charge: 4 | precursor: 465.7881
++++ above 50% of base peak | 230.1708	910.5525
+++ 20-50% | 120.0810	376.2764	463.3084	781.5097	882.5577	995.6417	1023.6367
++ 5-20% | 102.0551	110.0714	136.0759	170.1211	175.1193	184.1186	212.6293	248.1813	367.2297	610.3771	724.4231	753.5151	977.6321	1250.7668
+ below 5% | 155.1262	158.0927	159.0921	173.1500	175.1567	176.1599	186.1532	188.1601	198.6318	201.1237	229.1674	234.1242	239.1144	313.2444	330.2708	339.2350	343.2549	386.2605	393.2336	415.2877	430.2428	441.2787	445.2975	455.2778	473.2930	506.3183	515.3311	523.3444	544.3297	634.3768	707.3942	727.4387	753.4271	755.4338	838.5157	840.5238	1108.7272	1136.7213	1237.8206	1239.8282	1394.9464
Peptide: (+229.16)-HGK(+229.16)ELINFSK(+229.16) (0.99)
Modified residues: a TMT 6/10/11-plex tag on the N-terminus, a TMT 6/10/11-plex tag on K3 and a TMT 6/10/11-plex tag on K10; Calculated monoisotopic mass: 1859.1238 Da; Precursor error: -0.2 ppm; Share of listed intensity explained: 81%; Bonds covered: 9 of 9; Protein match: Son of sevenless homolog 1 (SOS1, Q07889); Location: 951-960; Taxon: Homo sapiens; Neutral mass: 1859.123 Da; Order taken from the database: none
Annotation:
immonium E: 102.0551
immonium H: 110.0714
immonium F: 120.0810
b1²⁺: 184.1186
b2²⁺: 212.6293
tag ion: 230.1708
a1: 339.2350
b1: 367.2297
y1: 376.2764
int. GK(+229.16): 415.2877
y2-H2O: 445.2975
y2: 463.3084
int. GK(+229.16)E: 544.3297
y3: 610.3771
y4-NH3: 707.3942
y4: 724.4231
a3: 753.5151
b3: 781.5097
a4: 882.5577
b4: 910.5525
a5: 995.6417
b5: 1023.6367
a6: 1108.7272
b6: 1136.7213
b7: 1250.7668

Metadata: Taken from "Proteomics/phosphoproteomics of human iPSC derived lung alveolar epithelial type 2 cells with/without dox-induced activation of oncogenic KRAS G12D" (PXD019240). Sample source (organism): Homo sapiens. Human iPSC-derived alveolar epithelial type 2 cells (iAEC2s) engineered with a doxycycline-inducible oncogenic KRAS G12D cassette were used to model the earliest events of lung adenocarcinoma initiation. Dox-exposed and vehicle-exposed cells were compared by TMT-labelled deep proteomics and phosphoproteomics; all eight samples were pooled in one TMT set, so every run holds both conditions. Experimental condition: strain: iPSC line with NKX2-1 GFP and SFTPC tdTomato reporters; material: iPSC-derived alveolar epithelial type 2 cells; genotype: doxycycline-inducible KRAS G12D in AAVS1; extract: whole proteome; tmt mix: doxycycline vs vehicle. Digestion protease: trypsin. The measurements were made on Q Exactive HF-X. Multiply charged fragments may be listed at their singly charged m/z, since the data were charge-deconvoluted.